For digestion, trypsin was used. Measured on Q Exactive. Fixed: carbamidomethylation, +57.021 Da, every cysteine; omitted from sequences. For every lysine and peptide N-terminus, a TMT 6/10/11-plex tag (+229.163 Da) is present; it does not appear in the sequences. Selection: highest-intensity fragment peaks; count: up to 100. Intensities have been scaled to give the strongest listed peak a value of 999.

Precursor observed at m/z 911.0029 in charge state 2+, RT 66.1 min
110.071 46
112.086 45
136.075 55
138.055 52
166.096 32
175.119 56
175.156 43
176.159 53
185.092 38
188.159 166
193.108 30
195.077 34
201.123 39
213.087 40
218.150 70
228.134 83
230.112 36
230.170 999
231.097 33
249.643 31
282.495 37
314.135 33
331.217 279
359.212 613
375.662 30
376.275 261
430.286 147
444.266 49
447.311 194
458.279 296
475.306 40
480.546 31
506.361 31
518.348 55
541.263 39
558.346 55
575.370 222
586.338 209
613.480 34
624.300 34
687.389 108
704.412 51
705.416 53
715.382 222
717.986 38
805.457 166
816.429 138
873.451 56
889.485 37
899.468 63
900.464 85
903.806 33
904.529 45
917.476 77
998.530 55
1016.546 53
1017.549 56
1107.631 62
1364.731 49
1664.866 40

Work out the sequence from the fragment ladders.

Given a precursor m/z of 911.0029 and a charge of 2+, the neutral mass equals 1819.991 Da.

y-ion series, C-terminus onward, starting at 19.018 (water plus a proton):
y1 376.275: +357.257 = K(+229.16)
y2 447.311: +71.036 = A
y3 518.348: +71.037 = A
y4 575.370: +57.022 = G
y5 704.412: +129.042 = E
y6 805.457: +101.045 = T
y7 904.529: +99.072 = V
What remains between the final y ion and the whole peptide (MH+)? 916.47 = a gap, not read here

b ladder as read from the N-terminus, with a proton (1.007) as the base:
b1 359.212: +358.205 = E with the terminal +229.16
b2 458.279: +99.067 = V
b3 586.338: +128.059 = Q
b4 715.382: +129.044 = E
b5 816.429: +101.047 = T
b6 917.476: +101.047 = T
b7 1016.546: +99.070 = V

It matches EVQETTVTEGAAK, which is 1819.993 Da by calculation.

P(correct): 99%
Peaks accounted for: {"cleaved tag": 230.170, "b1": 359.212, "b2": 458.279, "a1": 331.217, "y1": 376.275, "y4": 575.370, "b4": 715.382, "b3": 586.338, "y2": 447.311, "y6": 805.457, "a2": 430.286, "b5": 816.429, "y5-NH3": 687.389, "VQ internal": 228.134, "b6": 917.476, "b6-H2O": 899.468, "b7 iso1": 1017.549, "a3": 558.346, "y3": 518.348, "b7-H2O": 998.530, "b7": 1016.546, "y5": 704.412, "y7": 904.529, "ET-H2O internal": 213.087, "TV internal": 201.123, "a6": 889.485, "ET internal": 231.097}